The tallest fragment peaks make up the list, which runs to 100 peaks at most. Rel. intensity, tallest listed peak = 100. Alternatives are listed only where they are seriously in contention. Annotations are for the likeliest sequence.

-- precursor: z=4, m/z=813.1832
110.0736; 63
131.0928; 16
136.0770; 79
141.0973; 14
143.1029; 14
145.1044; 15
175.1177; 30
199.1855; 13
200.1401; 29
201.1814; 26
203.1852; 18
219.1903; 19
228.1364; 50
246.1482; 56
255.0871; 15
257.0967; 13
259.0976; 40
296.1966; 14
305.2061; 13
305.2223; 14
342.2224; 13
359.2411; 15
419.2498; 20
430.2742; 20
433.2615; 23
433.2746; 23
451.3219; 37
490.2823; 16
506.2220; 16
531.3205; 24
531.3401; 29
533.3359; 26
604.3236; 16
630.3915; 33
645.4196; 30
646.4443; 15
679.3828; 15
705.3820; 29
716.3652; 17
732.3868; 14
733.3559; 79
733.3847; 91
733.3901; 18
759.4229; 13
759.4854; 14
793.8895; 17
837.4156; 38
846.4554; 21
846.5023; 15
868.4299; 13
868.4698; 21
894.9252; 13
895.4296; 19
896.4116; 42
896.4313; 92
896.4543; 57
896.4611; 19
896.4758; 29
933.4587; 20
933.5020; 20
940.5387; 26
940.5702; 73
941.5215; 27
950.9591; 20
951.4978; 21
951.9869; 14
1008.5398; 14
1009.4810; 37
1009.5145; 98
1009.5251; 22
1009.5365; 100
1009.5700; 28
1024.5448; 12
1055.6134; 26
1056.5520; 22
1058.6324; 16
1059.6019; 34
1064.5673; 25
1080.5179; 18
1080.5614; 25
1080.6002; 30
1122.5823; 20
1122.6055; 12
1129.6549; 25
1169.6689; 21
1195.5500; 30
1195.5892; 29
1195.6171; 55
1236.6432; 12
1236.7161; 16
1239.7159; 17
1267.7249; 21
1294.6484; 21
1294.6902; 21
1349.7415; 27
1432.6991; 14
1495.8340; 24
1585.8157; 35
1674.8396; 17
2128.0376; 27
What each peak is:
175.1177	y1 +R
359.2411	y3 +AL
430.2742	y4 +A
531.3205	y5 +T
630.3915	y6 +V
759.4229	y7 +E
846.4554	y8 +S
933.5020	y9 +S
1080.5614	y10 +F
1195.5892	y11 +D
1294.6484	y12 +V
716.3652	y13^2 +H
1585.8157	y15 +PG
950.9591	y18^2 +IDS
2128.0376	y20 +NL
433.2746	b1 +(+304.21)-Q
490.2823	b2 +G
604.3236	b3 +N
733.3847	b4 +E
896.4313	b5 +Y
1009.5251	b6 +L
1122.6055	b7 +I
1236.6432	b8 +N
1349.7415	b9 +L
705.3820	a4
110.0736	H immonium
136.0770	Y immonium
Best match: (+304.21)-QGNEYLINLIDSPGHVDFSSEVTAALR [99%]
Modified residues: an iTRAQ 8-plex tag on the N-terminus | Formula: C136[13C]7H225N38[15N]O47 | Explained intensity: 30% | Cleavages seen: 22 of 26 | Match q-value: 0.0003 | Order taken from the database: I10-S12, P13-G14, A25-L26

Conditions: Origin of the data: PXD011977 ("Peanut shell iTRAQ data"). Species of origin: Arachis hypogaea. The sample: run type: fraction series; material: shell; extract: high-pH reversed-phase peptide fraction; itraq channels: mixed treatment conditions. Digestion enzyme: trypsin. Instrument used: TripleTOF 5600.